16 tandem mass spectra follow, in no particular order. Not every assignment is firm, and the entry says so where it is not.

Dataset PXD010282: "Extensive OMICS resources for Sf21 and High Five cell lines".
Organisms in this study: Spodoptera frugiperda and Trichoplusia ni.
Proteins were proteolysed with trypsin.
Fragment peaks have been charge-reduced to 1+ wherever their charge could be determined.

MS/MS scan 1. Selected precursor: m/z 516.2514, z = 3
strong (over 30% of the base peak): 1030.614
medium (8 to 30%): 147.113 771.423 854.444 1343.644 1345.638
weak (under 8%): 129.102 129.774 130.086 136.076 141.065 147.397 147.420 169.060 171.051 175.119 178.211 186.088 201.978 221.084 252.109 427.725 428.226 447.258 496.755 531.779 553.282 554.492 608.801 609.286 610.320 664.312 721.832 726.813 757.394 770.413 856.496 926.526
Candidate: ANQQNHPFYSGGVK, probability 0.99
Molecular formula: C68H99N21O21
Peak identities: 147.113 y1 | 447.258 y5 | 610.320 y6 | 757.394 y7 | 854.444 y8 | 427.725 y8++ | 553.282 y10++ | 186.088 b2 | 129.102 y1-H2O | 130.086 y1-NH3 | 608.801 y11-NH3++ | 1343.644 y12-H2O | 169.060 b2-NH3 | 136.076 immonium Y

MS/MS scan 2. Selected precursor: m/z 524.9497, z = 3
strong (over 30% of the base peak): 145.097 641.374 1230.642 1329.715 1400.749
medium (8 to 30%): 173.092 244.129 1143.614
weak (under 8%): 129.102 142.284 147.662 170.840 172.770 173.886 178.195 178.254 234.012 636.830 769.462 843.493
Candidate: TAAVSSSEAKPSGRPK, probability 0.90
Molecular formula: C65H113N21O24
Peak identities: 641.374 y6 | 769.462 y7 | 1143.614 y11 | 1230.642 y12 | 1329.715 y13 | 1400.749 y14 | 173.092 b2 | 244.129 b3 | 129.102 y1-H2O | 145.097 a2

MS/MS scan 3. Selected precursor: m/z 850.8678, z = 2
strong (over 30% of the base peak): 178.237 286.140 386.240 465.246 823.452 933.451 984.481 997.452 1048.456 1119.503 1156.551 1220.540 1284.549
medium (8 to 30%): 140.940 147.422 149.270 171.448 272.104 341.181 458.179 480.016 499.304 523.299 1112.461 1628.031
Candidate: LDGMTADEM[Oxidation]SALM[Oxidation]QR, probability 0.90
Molecular formula: C66H113N19O27S3
Peak identities: 997.452 y8 | 1112.461 y9 | 1284.549 y11 | 286.140 b3 | 933.451 y8-CH4SO | 1119.503 y10-CH4SO

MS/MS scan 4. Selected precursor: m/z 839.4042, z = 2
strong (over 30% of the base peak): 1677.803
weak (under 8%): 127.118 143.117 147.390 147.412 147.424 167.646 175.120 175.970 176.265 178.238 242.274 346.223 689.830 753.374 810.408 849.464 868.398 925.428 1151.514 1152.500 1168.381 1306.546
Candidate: AVEARPADDGFGSMVR, probability 0.90
Molecular formula: C70H112N22O24S
Peak identities: 175.120 y1 | 753.374 y7 | 868.398 y8 | 1151.514 y11 | 689.830 y13++ | 810.408 b8 | 925.428 b9 | 143.117 a2 | 1677.803 prec

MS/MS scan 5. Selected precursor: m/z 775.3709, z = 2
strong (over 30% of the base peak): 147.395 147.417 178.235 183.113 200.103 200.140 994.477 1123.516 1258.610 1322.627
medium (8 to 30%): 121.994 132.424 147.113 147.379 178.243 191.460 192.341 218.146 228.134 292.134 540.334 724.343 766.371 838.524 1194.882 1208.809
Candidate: QVAQEQAAM[Oxidation]EGLMK, probability 0.55; or QVAQEQAAMEGLM[Oxidation]K, probability 0.35
Peak identities for the leading candidate: 147.113 y1 | 724.343 y6 | 994.477 y9 | 1123.516 y10 | 1322.627 y12 | 228.134 b2 | 1258.610 y12-CH4SO | 200.140 a2 | 766.371 prec-H2O++

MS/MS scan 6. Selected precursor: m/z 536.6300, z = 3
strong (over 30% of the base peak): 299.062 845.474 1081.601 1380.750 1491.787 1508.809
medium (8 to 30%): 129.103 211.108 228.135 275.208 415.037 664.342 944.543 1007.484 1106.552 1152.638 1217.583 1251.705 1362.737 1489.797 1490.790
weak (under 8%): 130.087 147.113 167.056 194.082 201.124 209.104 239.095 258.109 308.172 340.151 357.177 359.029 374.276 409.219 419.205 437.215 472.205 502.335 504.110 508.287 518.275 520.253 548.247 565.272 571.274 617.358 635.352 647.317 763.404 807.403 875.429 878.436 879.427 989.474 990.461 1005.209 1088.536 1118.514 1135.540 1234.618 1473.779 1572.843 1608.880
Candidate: VQEVAHVVEDQVKK, probability 0.99
Molecular formula: C70H118N20O23
Peak identities: 147.113 y1 | 275.208 y2 | 374.276 y3 | 502.335 y4 | 617.358 y5 | 845.474 y7 | 944.543 y8 | 1081.601 y9 | 1152.638 y10 | 1251.705 y11 | 1380.750 y12 | 1508.809 y13 | 228.135 b2 | 357.177 b3 | 664.342 b6 | 763.404 b7 | 1106.552 b10 | 1234.618 b11 | 129.103 y1-H2O | 130.087 y1-NH3 | 1362.737 y12-H2O | 1490.790 y13-H2O | 1491.787 y13-NH3 | 211.108 b2-NH3 | 340.151 b3-NH3 | 647.317 b6-NH3 | 1088.536 b10-H2O | 1217.583 b11-NH3 | 209.104 internal AH | 258.109 internal QE | 308.172 internal VAH | 437.215 internal EVAH | 472.205 internal VEDQ

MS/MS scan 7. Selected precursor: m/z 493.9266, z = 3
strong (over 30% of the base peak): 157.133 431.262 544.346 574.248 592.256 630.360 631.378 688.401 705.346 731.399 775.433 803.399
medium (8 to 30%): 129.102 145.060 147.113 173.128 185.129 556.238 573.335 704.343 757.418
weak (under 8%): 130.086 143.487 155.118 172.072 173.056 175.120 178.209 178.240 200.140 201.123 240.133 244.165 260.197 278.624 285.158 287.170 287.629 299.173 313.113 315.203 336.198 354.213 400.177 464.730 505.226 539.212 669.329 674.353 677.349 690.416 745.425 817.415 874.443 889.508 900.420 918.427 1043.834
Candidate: KSDSSSLSGSIGNLK, probability 0.99
Molecular formula: C60H106N18O25
Peak identities: 147.113 y1 | 260.197 y2 | 431.262 y4 | 544.346 y5 | 631.378 y6 | 688.401 y7 | 775.433 y8 | 505.226 b5 | 592.256 b6 | 705.346 b7 | 129.102 y1-H2O | 130.086 y1-NH3 | 757.418 y8-H2O | 574.248 b6-H2O | 287.629 b6-H2O++ | 677.349 a7 | 145.060 internal SG | 172.072 internal GN | 173.128 internal SL-CO | 201.123 internal SL | 285.158 internal IGN

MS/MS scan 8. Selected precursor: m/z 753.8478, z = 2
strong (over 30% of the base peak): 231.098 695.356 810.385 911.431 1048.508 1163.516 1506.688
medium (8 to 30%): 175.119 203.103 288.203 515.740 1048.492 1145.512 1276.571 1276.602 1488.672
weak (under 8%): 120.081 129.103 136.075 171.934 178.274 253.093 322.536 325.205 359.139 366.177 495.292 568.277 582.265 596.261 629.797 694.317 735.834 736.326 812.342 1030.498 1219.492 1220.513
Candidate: TELDHTDFMEIR, probability 0.99
Molecular formula: C64H99N17O23S
Peak identities: 175.119 y1 | 288.203 y2 | 695.356 y5 | 810.385 y6 | 911.431 y7 | 1048.492 y8 | 1163.516 y9 | 582.265 y9++ | 1276.602 y10 | 231.098 b2 | 812.342 b7 | 1219.492 b10 | 515.740 y8-H2O++ | 1145.512 y9-H2O | 629.797 y10-H2O++ | 694.317 y11-H2O++ | 203.103 a2 | 1506.688 prec | 253.093 internal DH | 366.177 internal LDH | 120.081 immonium F

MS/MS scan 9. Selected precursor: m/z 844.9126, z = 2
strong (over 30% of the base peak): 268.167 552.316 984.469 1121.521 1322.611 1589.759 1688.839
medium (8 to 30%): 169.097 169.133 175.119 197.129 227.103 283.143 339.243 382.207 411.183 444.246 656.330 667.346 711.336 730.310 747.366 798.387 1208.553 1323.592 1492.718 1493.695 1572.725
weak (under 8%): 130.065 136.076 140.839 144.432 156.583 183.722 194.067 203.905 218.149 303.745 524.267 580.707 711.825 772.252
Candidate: VPAVNSHWMDTYIR, probability 0.99
Molecular formula: C76H113N21O21S
Peak identities: 175.119 y1 | 552.316 y4 | 667.346 y5 | 798.387 y6 | 984.469 y7 | 1121.521 y8 | 1208.553 y9 | 1322.611 y10 | 711.336 y11++ | 1492.718 y12 | 1589.759 y13 | 197.129 b2 | 268.167 b3 | 1572.725 y13-NH3 | 169.133 a2 | 1688.839 prec | 169.097 internal PA | 411.183 internal SHW | 136.076 immonium Y

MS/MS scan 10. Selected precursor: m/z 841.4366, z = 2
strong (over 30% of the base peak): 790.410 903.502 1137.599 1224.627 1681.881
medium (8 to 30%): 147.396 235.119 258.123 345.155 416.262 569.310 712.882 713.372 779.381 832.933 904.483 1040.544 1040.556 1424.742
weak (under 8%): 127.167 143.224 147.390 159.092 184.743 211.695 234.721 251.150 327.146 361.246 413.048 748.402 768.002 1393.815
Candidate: WASLSPHLSSAEGLAR, probability 0.99
Molecular formula: C74H116N22O23
Peak identities: 416.262 y4 | 790.410 y8 | 903.502 y9 | 1040.544 y10 | 1137.599 y11 | 569.310 y11++ | 1224.627 y12 | 1424.742 y14 | 712.882 y14++ | 748.402 y15++ | 258.123 b2 | 345.155 b3 | 779.381 b7 | 327.146 b3-H2O | 832.933 prec-NH3++ | 235.119 internal PH | 251.150 internal HL | 159.092 immonium W

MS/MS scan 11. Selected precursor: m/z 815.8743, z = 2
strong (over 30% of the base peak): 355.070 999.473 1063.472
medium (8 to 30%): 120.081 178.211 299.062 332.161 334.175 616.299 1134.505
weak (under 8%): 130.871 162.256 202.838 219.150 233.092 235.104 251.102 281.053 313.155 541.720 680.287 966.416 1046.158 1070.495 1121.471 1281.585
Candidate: YSVFAPSQAAM[Oxidation]DEAK, probability 0.90
Molecular formula: C71H107N17O25S
Peak identities: 680.287 y6 | 966.416 y9 | 1063.472 y10 | 1134.505 y11 | 1281.585 y12 | 251.102 b2 | 999.473 y10-CH4SO | 233.092 b2-H2O | 332.161 b3-H2O | 334.175 internal SVF | 120.081 immonium F

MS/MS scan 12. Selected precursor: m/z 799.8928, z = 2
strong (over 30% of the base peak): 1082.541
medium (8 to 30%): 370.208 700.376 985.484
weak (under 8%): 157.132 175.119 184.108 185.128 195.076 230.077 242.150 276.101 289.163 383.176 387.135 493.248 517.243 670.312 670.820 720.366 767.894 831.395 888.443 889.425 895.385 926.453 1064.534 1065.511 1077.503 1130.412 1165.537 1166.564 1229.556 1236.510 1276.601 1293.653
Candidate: IQQM[Oxidation]PPGMPSAAQAR, probability 0.99
Molecular formula: C66H111N21O21S2
Peak identities: 175.119 y1 | 700.376 y7 | 888.443 y9 | 985.484 y10 | 493.248 y10++ | 1082.541 y11 | 242.150 b2 | 370.208 b3 | 517.243 b4 | 1064.534 y11-H2O | 1065.511 y11-NH3 | 670.312 y13-H2O++ | 767.894 prec-CH4SO++ | 276.101 internal QM[Oxidation] | 383.176 internal PPGM

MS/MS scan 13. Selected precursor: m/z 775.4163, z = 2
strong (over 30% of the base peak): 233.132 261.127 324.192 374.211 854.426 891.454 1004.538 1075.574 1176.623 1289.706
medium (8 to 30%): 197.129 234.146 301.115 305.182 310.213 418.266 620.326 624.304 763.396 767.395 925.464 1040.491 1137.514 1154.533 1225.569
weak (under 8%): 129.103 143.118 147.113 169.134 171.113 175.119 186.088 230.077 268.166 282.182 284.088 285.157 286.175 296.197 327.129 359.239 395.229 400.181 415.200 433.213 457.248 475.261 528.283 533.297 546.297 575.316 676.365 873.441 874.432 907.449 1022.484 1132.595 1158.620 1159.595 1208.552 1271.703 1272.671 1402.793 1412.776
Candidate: M[Oxidation]LLTALQSTSEALR, probability 0.99
Molecular formula: C65H116N18O23S
Peak identities: 175.119 y1 | 359.239 y3 | 575.316 y5 | 676.365 y6 | 763.396 y7 | 891.454 y8 | 1004.538 y9 | 1075.574 y10 | 1176.623 y11 | 1289.706 y12 | 1402.793 y13 | 261.127 b2 | 374.211 b3 | 475.261 b4 | 546.297 b5 | 873.441 y8-H2O | 874.432 y8-NH3 | 1158.620 y11-H2O | 1159.595 y11-NH3 | 1271.703 y12-H2O | 1272.671 y12-NH3 | 197.129 b2-CH4SO | 310.213 b3-CH4SO | 457.248 b4-H2O | 528.283 b5-H2O | 233.132 a2 | 268.166 internal LTA-H2O | 286.175 internal LTA

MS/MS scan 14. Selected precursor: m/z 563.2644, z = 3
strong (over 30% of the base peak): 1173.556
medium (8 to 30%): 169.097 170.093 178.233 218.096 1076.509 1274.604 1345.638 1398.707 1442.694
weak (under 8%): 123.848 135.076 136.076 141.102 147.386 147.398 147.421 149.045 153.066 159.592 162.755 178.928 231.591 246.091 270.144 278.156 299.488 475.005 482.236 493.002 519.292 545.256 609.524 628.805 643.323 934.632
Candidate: NMPATPPTADREEMK, probability 0.90
Molecular formula: C69H114N20O25S2
Peak identities: 278.156 y2 | 1076.509 y9 | 1173.556 y10 | 1274.604 y11 | 1345.638 y12 | 1442.694 y13 | 246.091 b2 | 628.805 y11-H2O++ | 218.096 a2 | 141.102 internal PA-CO | 169.097 internal PA | 270.144 internal PAT

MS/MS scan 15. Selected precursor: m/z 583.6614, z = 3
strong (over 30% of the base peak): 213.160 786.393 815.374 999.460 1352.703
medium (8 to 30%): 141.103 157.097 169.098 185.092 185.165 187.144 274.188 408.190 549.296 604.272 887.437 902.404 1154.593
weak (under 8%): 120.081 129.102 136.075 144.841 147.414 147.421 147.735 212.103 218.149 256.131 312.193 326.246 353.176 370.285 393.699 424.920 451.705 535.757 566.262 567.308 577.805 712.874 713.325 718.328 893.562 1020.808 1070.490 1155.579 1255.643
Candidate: LVLAPTGPLTPYHDVR, probability 0.99
Molecular formula: C81H129N21O22
Peak identities: 274.188 y2 | 786.393 y6 | 393.699 y6++ | 887.437 y7 | 549.296 y9++ | 1154.593 y10 | 577.805 y10++ | 1255.643 y11 | 1352.703 y12 | 213.160 b2 | 326.246 b3 | 185.165 a2 | 256.131 internal PTG | 312.193 internal PLT | 136.075 immonium Y

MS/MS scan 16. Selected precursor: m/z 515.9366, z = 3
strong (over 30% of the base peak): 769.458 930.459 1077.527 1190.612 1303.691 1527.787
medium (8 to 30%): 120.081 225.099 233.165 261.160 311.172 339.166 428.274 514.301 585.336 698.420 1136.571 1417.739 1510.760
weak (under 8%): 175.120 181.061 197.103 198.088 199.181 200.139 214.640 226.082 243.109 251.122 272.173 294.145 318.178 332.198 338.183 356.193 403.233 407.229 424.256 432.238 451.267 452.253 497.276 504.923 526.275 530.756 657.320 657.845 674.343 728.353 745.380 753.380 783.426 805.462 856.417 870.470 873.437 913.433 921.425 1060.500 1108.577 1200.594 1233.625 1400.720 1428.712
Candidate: QNILFGQAMDRPR, probability 0.99
Molecular formula: C66H108N22O19S
Peak identities: 175.120 y1 | 272.173 y2 | 428.274 y3 | 214.640 y3++ | 674.343 y5 | 745.380 y6 | 873.437 y7 | 930.459 y8 | 1077.527 y9 | 1190.612 y10 | 1303.691 y11 | 1417.739 y12 | 243.109 b2 | 356.193 b3 | 526.275 y4-NH3 | 657.320 y5-NH3 | 728.353 y6-NH3 | 856.417 y7-NH3 | 913.433 y8-NH3 | 1060.500 y9-NH3 | 530.756 y9-NH3++ | 1400.720 y12-NH3 | 225.099 b2-H2O | 226.082 b2-NH3 | 338.183 b3-H2O | 339.166 b3-NH3 | 451.267 b4-H2O | 452.253 b4-NH3 | 233.165 internal LF-CO | 261.160 internal LF | 120.081 immonium F